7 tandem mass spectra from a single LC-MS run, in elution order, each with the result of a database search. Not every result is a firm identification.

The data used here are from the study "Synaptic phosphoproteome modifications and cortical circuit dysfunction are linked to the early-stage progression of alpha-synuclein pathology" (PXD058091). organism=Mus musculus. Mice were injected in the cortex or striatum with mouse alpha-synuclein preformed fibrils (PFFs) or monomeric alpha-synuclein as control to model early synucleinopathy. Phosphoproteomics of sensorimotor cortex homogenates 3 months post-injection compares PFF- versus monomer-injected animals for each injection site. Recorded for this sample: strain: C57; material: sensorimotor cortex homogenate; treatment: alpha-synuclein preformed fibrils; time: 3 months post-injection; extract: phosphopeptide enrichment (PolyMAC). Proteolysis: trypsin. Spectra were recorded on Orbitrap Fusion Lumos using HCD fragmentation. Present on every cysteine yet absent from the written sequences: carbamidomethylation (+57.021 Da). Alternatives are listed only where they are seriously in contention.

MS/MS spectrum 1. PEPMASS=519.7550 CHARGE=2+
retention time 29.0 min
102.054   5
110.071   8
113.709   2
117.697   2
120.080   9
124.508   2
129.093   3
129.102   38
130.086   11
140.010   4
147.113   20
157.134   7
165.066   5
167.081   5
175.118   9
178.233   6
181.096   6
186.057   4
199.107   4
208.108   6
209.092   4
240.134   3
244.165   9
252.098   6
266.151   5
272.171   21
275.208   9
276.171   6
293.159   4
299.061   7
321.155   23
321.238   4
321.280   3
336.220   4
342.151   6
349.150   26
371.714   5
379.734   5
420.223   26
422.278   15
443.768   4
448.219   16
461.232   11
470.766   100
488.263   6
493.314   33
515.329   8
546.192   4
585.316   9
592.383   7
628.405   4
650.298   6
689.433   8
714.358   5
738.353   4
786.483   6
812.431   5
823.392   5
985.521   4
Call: (pyro)-QAS(ph)PVAFKK
Confidence: high, 99%
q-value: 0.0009
Peak assignments:
147.113 y(1)
275.208 y(2)
422.278 y(3)
493.314 y(4)
592.383 y(5)
689.433 y(6)
546.192 b(5)
129.102 y(1)-18
130.086 y(1)-17
379.734 y(7)-98^2
165.066 b(2)-18
252.098 b(3)-98
349.150 b(4)-98
448.219 b(5)-98
470.766 precursor-98^2
276.171 int. FK
120.080 imm(F)

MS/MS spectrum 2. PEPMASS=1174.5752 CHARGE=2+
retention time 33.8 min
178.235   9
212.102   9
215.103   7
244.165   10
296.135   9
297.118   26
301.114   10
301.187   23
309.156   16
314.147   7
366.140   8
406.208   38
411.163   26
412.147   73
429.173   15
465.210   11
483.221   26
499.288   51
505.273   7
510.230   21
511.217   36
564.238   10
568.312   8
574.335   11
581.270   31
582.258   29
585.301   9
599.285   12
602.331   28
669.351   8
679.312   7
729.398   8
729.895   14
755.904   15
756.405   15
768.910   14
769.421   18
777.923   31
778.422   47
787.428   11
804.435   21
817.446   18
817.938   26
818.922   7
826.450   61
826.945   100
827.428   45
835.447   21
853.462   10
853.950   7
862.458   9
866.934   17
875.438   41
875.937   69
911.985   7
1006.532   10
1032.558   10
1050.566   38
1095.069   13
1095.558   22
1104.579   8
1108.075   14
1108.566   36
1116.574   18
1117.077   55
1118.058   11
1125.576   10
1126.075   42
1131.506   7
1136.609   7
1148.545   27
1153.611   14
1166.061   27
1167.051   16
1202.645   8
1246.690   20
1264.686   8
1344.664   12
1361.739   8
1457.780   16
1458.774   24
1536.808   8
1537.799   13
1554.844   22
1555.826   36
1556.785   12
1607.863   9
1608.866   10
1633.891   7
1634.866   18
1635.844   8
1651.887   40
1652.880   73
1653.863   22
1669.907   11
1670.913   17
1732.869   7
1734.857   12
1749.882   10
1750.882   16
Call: QGQDVAPPPNPVPQRTS(ph)PTGPK
Confidence: fairly high, 85%
Lower-ranked matches: QGQDVAPPPNPVPQRT(ph)SPTGPK - very low, 10%
Too few site-determining ions to place the modification firmly.
Peak assignments, taking the likeliest candidate:
244.165 y(2)
301.187 y(3)
499.288 y(5)
1148.545 y(10)
1344.664 y(12)
1749.882 y(16)
875.438 y(16)^2
314.147 b(3)
429.173 b(4)
599.285 b(6)
568.312 y(6)-98
669.351 y(7)-98
1050.566 y(10)-98
1246.690 y(12)-98
1457.780 y(14)-98
729.398 y(14)-98^2
1554.844 y(15)-98
777.923 y(15)-98^2
1651.887 y(16)-98
826.450 y(16)-98^2
866.934 y(16)-17^2
296.135 b(3)-18
297.118 b(3)-17
411.163 b(4)-18
412.147 b(4)-17
510.230 b(5)-18
511.217 b(5)-17
581.270 b(6)-18
582.258 b(6)-17
679.312 b(7)-17
1125.576 precursor-98^2
1166.061 precursor-17^2
301.114 int. GQD
309.156 int. PPN
406.208 int. PPPN
505.273 int. PPNPV
602.331 int. PPPNPV
729.895 y(14)-98^2 13C
778.422 y(15)-98^2 13C
826.945 y(16)-98^2 13C
875.937 y(16)^2 13C
1458.774 y(14)-98 13C
1652.880 y(16)-98 13C
1750.882 y(16) 13C

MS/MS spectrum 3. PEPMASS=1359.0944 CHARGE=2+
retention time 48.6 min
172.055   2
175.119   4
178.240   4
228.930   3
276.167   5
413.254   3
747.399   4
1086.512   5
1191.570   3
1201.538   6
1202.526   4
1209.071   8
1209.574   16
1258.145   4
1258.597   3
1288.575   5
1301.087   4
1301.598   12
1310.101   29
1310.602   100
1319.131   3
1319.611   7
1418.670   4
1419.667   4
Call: SDISERPSVDDVESETGS(ph)TGALETR
Confidence: very low, 35%
Lower-ranked matches: SDISERPSVDDVES(ph)ETGSTGALETR - very low, 30%; SDISERPSVDDVESET(ph)GSTGALETR - very low, 20%
Too few site-determining ions to place the modification firmly.
Peak assignments, taking the likeliest candidate:
175.119 y(1)
276.167 y(2)
747.399 y(7)
1086.512 b(10)
1201.538 b(11)
1319.611 y(13)-98
1418.670 y(14)-98
1209.071 y(23)-98^2
1310.101 precursor-98^2
1209.574 y(23)-98^2 13C
1419.667 y(14)-98 13C

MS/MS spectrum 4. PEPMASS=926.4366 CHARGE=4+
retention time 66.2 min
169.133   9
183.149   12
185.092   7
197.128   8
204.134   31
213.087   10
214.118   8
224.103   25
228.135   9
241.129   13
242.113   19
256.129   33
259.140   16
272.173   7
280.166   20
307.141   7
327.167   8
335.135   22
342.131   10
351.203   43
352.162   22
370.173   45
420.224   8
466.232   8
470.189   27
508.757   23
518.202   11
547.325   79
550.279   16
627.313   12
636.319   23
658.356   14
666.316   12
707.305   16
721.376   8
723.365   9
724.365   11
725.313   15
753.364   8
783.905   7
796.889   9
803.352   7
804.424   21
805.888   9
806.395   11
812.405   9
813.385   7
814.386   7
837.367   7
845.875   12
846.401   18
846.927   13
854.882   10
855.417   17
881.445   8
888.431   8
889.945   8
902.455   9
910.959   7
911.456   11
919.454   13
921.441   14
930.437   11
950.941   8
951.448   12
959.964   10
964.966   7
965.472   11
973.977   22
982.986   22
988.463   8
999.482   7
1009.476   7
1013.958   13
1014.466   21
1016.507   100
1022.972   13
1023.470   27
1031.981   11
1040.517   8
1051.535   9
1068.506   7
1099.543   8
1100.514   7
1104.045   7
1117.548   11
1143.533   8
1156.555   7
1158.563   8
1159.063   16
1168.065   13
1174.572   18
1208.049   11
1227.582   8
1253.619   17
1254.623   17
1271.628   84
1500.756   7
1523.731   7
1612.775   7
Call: EGS(ph)PLKEESLAREDSPLGSPGSQPGTPDEQPVFGK
Confidence: medium, 65%
Lower-ranked matches: EGSPLKEES(ph)LAREDSPLGSPGSQPGTPDEQPVFGK - very low, 15%; EGSPLKEESLAREDS(ph)PLGSPGSQPGTPDEQPVFGK - very low, 10%
Too few site-determining ions to place the modification firmly.
Peak assignments, taking the likeliest candidate:
204.134 y(2)
351.203 y(3)
547.325 y(5)
804.424 y(7)
919.454 y(8)
1016.507 y(9)
508.757 y(9)^2
1117.548 y(10)
1174.572 y(11)
1271.628 y(12)
636.319 y(12)^2
854.882 b(15)^2
988.463 b(18)^2
1031.981 b(19)^2
658.356 y(6)-17
999.482 y(9)-17
1099.543 y(10)-18
1100.514 y(10)-17
550.279 y(10)-18^2
1156.555 y(11)-18
1253.619 y(12)-18
627.313 y(12)-18^2
855.417 y(17)-18^2
466.232 b(5)-98
723.365 b(7)-98
1523.731 b(14)-98
805.888 b(15)-98^2
845.875 b(15)-18^2
910.959 b(17)-98^2
950.941 b(17)-18^2
982.986 b(19)-98^2
1022.972 b(19)-18^2
1023.470 b(19)-17^2
1143.533 b(22)-18^2
1208.049 b(23)-17^2
169.133 int. PV-28
185.092 int. SP
197.128 int. PV
213.087 int. PD
224.103 int. GSP-18
242.113 int. GSP
256.129 int. PGT
342.131 int. PDE
370.173 int. PGSQ
470.189 int. PDEQ
806.395 b(15)-98^2 13C
911.456 b(17)-98^2 13C
951.448 b(17)-18^2 13C
1254.623 y(12)-18 13C

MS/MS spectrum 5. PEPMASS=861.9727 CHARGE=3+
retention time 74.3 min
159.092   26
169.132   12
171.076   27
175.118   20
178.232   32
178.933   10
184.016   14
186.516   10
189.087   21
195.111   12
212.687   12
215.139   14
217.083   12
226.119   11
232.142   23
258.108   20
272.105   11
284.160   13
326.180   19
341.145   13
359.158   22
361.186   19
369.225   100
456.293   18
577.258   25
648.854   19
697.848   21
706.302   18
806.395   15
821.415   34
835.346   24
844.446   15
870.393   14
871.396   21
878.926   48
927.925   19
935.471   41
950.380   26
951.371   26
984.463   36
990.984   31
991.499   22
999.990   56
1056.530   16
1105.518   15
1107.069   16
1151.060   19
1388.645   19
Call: T(ph)EDGGWEWSDDEFDEESEEGR
Confidence: low, 50%
Lower-ranked matches: TEDGGWEWS(ph)DDEFDEESEEGR - low, 40%
Too few site-determining ions to place the modification firmly.
Peak assignments, taking the likeliest candidate:
175.118 y(1)
232.142 y(2)
361.186 y(3)
577.258 y(5)
706.302 y(6)
835.346 y(7)
950.380 y(8)
159.092 imm(W)

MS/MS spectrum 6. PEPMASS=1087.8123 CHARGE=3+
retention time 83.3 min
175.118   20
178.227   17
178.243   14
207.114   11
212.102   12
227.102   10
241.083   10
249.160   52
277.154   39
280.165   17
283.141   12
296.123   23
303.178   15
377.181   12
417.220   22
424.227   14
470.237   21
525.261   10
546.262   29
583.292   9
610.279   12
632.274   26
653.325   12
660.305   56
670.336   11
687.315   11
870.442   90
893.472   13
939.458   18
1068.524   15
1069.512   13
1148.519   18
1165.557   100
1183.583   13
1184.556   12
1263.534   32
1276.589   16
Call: YIFSPGGLSES(ph)PGQLEQQPES(ph)PLNENQR
Confidence: low, 45%
Lower-ranked matches: YIFS(ph)PGGLSESPGQLEQQPES(ph)PLNENQR - very low, 30%; YIFSPGGLS(ph)ESPGQLEQQPES(ph)PLNENQR - very low, 15%
Too few site-determining ions to place the modification firmly.
Peak assignments, taking the likeliest candidate:
175.118 y(1)
303.178 y(2)
417.220 y(3)
546.262 y(4)
660.305 y(5)
870.442 y(7)
1263.534 y(10)
632.274 y(10)^2
277.154 b(2)
424.227 b(3)
939.458 y(8)-98
470.237 y(8)-98^2
1165.557 y(10)-98
249.160 a(2)
212.102 int. PGG
227.102 int. PE
283.141 int. PGQ
653.325 int. PGQLEQ

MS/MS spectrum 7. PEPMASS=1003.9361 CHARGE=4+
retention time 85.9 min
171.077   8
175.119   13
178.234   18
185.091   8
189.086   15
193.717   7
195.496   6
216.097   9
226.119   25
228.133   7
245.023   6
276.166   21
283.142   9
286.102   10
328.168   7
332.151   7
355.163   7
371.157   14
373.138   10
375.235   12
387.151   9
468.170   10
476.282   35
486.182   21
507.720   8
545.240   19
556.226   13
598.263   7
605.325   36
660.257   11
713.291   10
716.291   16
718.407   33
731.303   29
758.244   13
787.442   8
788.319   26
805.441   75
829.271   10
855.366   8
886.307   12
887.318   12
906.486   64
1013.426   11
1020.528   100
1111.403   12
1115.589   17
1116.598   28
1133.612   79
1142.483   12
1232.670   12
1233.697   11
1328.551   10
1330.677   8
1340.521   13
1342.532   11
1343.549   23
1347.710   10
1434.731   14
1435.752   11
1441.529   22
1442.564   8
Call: KSMS(ph)EDAGPQESNPSADDFTSESTSDVLNTSLETVTR
Confidence: low, 50%
Lower-ranked matches: KS(ph)MSEDAGPQESNPSADDFTSESTSDVLNTSLETVTR - low, 50%
Too few site-determining ions to place the modification firmly.
Peak assignments, taking the likeliest candidate:
175.119 y(1)
276.166 y(2)
375.235 y(3)
476.282 y(4)
605.325 y(5)
718.407 y(6)
805.441 y(7)
906.486 y(8)
1020.528 y(9)
1133.612 y(10)
1232.670 y(11)
1347.710 y(12)
1434.731 y(13)
758.244 b(6)
829.271 b(7)
886.307 b(8)
1111.403 b(10)
1441.529 b(13)
1116.598 y(10)-17
1330.677 y(12)-17
545.240 b(5)-98
660.257 b(6)-98
731.303 b(7)-98
788.319 b(8)-98
1013.426 b(10)-98
1142.483 b(11)-98
1343.549 b(13)-98
171.077 int. TS-18
185.091 int. PS
189.086 int. TS
216.097 int. NT
226.119 int. PQ
228.133 int. LN
283.142 int. GPQ
355.163 int. PQE
371.157 int. PSAD
373.138 int. EDAG
486.182 int. PSADD
887.318 b(8) 13C